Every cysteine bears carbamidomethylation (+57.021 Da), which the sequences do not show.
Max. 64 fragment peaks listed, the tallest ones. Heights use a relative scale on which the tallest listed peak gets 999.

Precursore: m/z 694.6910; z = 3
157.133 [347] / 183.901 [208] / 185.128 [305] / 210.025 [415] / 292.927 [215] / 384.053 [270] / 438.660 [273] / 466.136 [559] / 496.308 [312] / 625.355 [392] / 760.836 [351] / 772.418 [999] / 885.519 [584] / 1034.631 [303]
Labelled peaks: 496.308 [y4] | 625.355 [y5] | 772.418 [y6] | 885.519 [y7] | 185.128 [b2] | 157.133 [a2]
Call: ALM[Oxidation]TAVCYSAIIFETPLR[Label:13C(6)15N(4)]
Assignment confidence: 90%
Other contenders: -
Theoretical neutral mass: 2081.0565 Da
Explained intensity: 53%
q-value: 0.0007
Source protein: Eukaryotic translation initiation factor 4 gamma 1 (EIF4G1, Q04637)
Protein positions: 1481-1498
Species: Homo sapiens
Neutral mass: 2081.051 Da

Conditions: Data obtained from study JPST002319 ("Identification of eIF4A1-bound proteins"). The sample was obtained from Homo sapiens. Conditions of this sample: strain: HEK293; material: cells; extract: streptavidin pulldown; silac mix: light naive cells vs heavy SBP-tagged eIF4A1-expressing cells. Proteolysis: trypsin. Acquisition instrument: Q Exactive.